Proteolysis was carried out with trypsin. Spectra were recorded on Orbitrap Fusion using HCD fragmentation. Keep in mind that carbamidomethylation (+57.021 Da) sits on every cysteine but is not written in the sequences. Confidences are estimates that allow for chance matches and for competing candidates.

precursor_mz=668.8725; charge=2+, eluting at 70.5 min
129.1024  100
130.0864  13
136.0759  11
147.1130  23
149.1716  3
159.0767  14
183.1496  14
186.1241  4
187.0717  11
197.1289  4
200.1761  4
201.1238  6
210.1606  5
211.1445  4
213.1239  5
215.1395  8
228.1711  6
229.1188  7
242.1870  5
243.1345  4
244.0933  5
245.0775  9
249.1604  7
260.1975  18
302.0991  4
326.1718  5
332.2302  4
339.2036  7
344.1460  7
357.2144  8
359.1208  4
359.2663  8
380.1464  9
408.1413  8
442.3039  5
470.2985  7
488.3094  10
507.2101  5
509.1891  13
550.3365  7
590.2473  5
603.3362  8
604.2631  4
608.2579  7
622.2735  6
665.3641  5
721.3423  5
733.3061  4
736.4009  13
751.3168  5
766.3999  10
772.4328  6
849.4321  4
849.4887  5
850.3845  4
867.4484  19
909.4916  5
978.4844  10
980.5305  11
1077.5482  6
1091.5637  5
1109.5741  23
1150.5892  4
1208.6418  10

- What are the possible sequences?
  1) KVEITYDEVLK (high)

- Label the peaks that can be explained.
  129.1024 → y1-H2O
1109.5741 → y9
147.1130 → y1
867.4484 → y7
260.1975 → y2
130.0864 → y1-NH3
509.1891 → internal TYDE
136.0759 → immonium Y
980.5305 → y8
1208.6418 → y10
488.3094 → y4
978.4844 → b8
766.3999 → y6
380.1464 → internal TYD
357.2144 → b3
603.3362 → y5
359.2663 → y3
408.1413 → internal YDE
470.2985 → b4
344.1460 → internal DEV
339.2036 → b3-H2O
228.1711 → b2
1077.5482 → b9
442.3039 → a4
210.1606 → b2-H2O
242.1870 → y2-H2O
1091.5637 → y9-H2O
507.2101 → internal YDEV
849.4321 → b7
200.1761 → a2
211.1445 → b2-NH3
Likely also present: DAGDELADFAGKK [z=2] - b2 187.0717, b3 244.0933, y3 332.2302, b4 359.1208, y5 550.3365, y6 665.3641, y7 736.4009, y8 849.4887